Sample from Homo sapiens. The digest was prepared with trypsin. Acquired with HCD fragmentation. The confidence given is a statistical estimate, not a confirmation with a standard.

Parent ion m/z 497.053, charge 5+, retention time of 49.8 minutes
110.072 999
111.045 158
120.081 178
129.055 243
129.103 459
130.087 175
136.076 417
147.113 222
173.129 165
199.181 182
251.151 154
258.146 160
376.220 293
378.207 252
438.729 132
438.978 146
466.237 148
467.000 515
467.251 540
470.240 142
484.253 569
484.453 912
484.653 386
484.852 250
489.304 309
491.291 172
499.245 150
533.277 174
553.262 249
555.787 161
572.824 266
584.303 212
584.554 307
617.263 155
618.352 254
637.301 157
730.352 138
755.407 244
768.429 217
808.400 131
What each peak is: 147.113 = y1 +K; 376.220 = y3 +TQ; 489.304 = y4 +L; 618.352 = y5 +E; 755.407 = y6 +H; 378.207 = y6²⁺; 491.291 = y8²⁺ +II; 572.824 = y9²⁺ +Y; 617.263 = b5; 730.352 = b6 +L; 129.103 = y1-H2O; 130.087 = y1-NH3; 258.146 = y2-NH3; 553.262 = b5-CH4SO; 484.253 = precursor-CH4SO⁵⁺; 110.072 = Imm-H; 120.081 = Imm-F; 136.076 = Imm-Y; 484.453 = precursor-CH4SO⁵⁺ iso1; 484.653 = precursor-CH4SO⁵⁺ iso2; 484.852 = precursor-CH4SO⁵⁺ iso3
Sequences that fit: {"M(+15.99)PEKDLHEGFHYIIHELTQK": 0.90}
PTMs: oxidation on M1
Chemical formula: C112H169N29O33S
Monoisotopic mass: 2480.2158 Da
Share of listed intensity explained: 64%
Cleavages seen: 9 of 19
Source protein: Serpin A12 (SERPINA12, Q8IW75)
Neutral mass: 2480.229 Da
Order not shown by the fragments: M1-D5, H7-H11, T18-Q19